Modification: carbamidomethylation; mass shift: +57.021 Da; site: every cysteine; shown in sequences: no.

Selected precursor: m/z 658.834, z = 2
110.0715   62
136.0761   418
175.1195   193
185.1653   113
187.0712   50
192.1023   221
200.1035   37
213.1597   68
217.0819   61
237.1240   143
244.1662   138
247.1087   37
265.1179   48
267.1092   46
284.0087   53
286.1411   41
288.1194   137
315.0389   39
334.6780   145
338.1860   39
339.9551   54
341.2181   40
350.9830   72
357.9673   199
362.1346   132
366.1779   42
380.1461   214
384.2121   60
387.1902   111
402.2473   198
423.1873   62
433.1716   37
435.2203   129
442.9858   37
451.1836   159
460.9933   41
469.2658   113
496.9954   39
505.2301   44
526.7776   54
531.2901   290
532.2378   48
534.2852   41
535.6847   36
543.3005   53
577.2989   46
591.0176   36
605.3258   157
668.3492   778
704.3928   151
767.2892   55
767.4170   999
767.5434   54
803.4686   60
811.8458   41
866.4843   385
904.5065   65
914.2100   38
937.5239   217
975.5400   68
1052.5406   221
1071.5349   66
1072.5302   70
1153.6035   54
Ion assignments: 110.0715 Imm-H, 136.0761 Imm-Y, 175.1195 y1, 187.0712 internal DA, 217.0819 internal TD, 237.1240 a2, 247.1087 b2-H2O, 265.1179 b2, 267.1092 internal HE, 286.1411 internal DAV, 288.1194 internal TDA, 334.6780 y5++, 362.1346 b3-H2O, 366.1779 internal VHE, 380.1461 b3, 384.2121 y6++, 387.1902 internal TDAV, 402.2473 y3, 423.1873 a4, 433.1716 b4-H2O, 451.1836 b4, 469.2658 y8++, 526.7776 y9++, 531.2901 y4, 532.2378 b5-H2O, 577.2989 y10++, 668.3492 y5, 767.4170 y6, 866.4843 y7, 937.5239 y8, 1153.6035 y10
Interpretation: YTDAVVHEVQR
Probability: 99%
Mods: none; Chemical formula: C57H89N17O19; Measured neutral mass: 1315.653 Da; Stretches of unproven order: V9-Q10

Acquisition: Species: Homo sapiens. Fragmentation used: HCD.